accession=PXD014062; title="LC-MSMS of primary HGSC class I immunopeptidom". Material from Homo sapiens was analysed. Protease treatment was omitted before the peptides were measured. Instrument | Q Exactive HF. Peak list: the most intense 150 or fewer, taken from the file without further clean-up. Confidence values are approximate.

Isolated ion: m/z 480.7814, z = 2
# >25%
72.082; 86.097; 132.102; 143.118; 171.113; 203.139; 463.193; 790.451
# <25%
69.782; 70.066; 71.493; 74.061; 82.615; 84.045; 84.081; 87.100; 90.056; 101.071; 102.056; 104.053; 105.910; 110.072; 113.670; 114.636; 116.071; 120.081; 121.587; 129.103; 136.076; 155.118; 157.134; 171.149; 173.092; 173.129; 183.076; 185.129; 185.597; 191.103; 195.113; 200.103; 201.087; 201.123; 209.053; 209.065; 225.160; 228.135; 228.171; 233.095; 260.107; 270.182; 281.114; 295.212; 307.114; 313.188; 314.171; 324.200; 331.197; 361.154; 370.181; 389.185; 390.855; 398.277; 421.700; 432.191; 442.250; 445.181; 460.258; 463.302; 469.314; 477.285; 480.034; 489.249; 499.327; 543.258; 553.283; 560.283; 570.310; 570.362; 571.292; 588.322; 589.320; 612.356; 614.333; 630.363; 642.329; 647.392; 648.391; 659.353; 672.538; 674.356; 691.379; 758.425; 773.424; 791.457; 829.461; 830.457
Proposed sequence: AVVKTMQAL
How sure: 99%
Modified residues: none; Calculated mass: 959.5474 Da; Backbone bonds with an ion: 7 of 8; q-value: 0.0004; Neutral mass: 959.548 Da; Order not shown by the fragments: A1-V2
Annotation:
72.082 → immonium V
74.061 → immonium T
84.045 → immonium Q-NH3
84.081 → immonium K-NH3
86.097 → immonium L/I
87.100 → immonium L/I isotope
101.071 → immonium Q
104.053 → immonium M
132.102 → y1
143.118 → a2
171.113 → b2
185.129 → y2-H2O
200.103 → QA internal
203.139 → y2
228.171 → VK internal
233.095 → TM internal
260.107 → MQ internal
270.182 → b3
313.188 → y3-H2O
314.171 → y3-NH3
331.197 → y3
361.154 → TMQ internal
398.277 → b4
432.191 → TMQA internal
460.258 → VKTM internal
489.249 → KTMQ internal
499.327 → b5
612.356 → b6-H2O
630.363 → b6
674.356 → y6-NH3
691.379 → y6
758.425 → b7
773.424 → y7-NH3
790.451 → y7
791.457 → y7 isotope
829.461 → b8
830.457 → b8 isotope